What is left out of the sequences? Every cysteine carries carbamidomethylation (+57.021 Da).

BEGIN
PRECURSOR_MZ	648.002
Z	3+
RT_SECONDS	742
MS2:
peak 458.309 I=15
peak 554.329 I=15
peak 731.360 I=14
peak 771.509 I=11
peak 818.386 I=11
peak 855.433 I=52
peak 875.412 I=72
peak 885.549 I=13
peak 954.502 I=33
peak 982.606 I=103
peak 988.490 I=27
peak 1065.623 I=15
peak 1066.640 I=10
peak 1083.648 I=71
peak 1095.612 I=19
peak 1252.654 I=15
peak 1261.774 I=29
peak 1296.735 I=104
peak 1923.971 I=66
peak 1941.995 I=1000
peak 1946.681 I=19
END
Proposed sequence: (carb)-RVAALEGDVLGSYQHGAR
Match probability: 35%
Runners-up: nothing close
Observed mass: 1940.984 Da
Assignments:
731.360,y6
818.386,y7
855.433,b8
875.412,y8
954.502,b9
988.490,y9
1941.995,precursor

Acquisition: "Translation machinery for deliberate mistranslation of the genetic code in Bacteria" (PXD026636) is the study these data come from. The biological source of the sample is Escherichia coli. The study examines whether an unusual prolyl-tRNA synthetase isoform (ProRSx) and its tRNA (tRNAProA), found mainly in plant-pathogenic Streptomyces, let cells read GCU alanine codons as proline. A GFP-mCherry reporter protein was purified from Escherichia coli and analysed by mass spectrometry to detect Ala→Pro substitutions. The sample was digested using trypsin. The mass spectrometer was timsTOF Pro.